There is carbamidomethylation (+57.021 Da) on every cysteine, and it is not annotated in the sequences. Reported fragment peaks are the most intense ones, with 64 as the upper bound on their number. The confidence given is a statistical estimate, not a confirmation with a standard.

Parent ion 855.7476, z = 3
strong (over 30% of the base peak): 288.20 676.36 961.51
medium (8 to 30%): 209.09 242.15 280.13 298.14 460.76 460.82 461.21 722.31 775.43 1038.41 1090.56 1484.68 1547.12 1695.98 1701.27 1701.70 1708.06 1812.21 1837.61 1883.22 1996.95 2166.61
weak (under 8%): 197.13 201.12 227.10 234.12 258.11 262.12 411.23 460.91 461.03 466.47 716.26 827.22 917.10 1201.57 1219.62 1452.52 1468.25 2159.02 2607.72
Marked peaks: 197.13 [internal-PV]; 201.12 [internal-VT]; 209.09 [b_2-H2O]; 227.10 [b_2]; 234.12 [internal-NF-CO]; 242.15 [internal-LQ]; 258.11 [internal-QE]; 262.12 [internal-NF]; 280.13 [b_3-H2O]; 288.20 [y_2]; 298.14 [b_3]; 461.21 [b_4]; 676.36 [y_6]; 722.31 [b_6]; 775.43 [y_7]; 961.51 [y_8]; 1038.41 [b_9]; 1090.56 [y_9]; 1201.57 [y_10-NH3]
Putative peptide: [+42.0106]-PSAYNFDNSPVLQEWVTATDIR 90%
Molecular formula: C115H169N29O38 | Share of listed intensity explained: 61% | Cleavages seen: 10 of 21 | Protein match: Laminin subunit gamma-1 (LAMC1, P11047) | Location: 229-250 | Taxon: Homo sapiens | Neutral mass: 2564.221 Da

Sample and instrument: The sample derives from Homo sapiens. The study profiles the proteome of extracellular vesicles (exosomes) released by four Merkel cell carcinoma cell lines, to find vesicle proteins shared across lines and linked to motility, metastasis and tumour progression. Vesicles from each cell line were analysed in a single initial run and in two further triplicate series. Conditions of this sample: health: Merkel cell carcinoma; material: extracellular vesicles (exosomes) from cell culture; strain: MCC26. Enzyme used for proteolysis: trypsin. Fragmentation used: HCD.